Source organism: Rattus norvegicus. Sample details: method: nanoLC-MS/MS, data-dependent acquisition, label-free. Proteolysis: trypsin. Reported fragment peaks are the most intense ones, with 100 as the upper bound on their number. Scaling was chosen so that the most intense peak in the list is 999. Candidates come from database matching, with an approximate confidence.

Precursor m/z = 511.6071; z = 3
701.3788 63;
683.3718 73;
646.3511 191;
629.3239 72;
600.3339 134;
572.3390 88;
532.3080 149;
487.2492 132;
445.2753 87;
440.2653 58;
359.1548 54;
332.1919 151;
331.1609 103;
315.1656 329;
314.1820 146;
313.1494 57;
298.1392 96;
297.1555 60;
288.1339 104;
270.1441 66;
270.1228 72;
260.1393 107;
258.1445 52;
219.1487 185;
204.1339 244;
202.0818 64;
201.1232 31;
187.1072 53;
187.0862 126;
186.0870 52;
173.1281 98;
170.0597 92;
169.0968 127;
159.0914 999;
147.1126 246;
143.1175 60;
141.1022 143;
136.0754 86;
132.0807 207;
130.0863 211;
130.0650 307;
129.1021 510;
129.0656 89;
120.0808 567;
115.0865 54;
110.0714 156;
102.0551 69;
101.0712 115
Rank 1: KSDVGITWNSLQGK
Reliability: firm
Mods: none | Chemical formula: C67H109N19O22 | Monoisotopic mass: 1531.7995 Da | Error: +0.0 ppm | Stretches of unproven order: K1-D3, V4-G5
Peak identities:
101.07	imm(Q)
129.10	y1-H2O+
130.09	y1-NH3+
147.11	y1+
159.09	imm(W)
173.13	int. SL-CO
186.09	int. QG
187.11	y2-NH3+
201.12	int. SL
202.08	int. NS
204.13	y2+
258.14	y5-NH3++
260.14	int. TW-CO
270.12	int. TW-H2O
288.13	int. TW
313.15	b3-H2O+
314.18	y3-H2O+
315.17	y3-NH3+
331.16	b3+
332.19	y3+
359.15	int. SDVG
445.28	y4+
487.25	b5+
532.31	y5+
572.34	a6+
600.33	b6+
629.32	y6-NH3+
646.35	y6+
683.37	b7-H2O+
701.38	b7+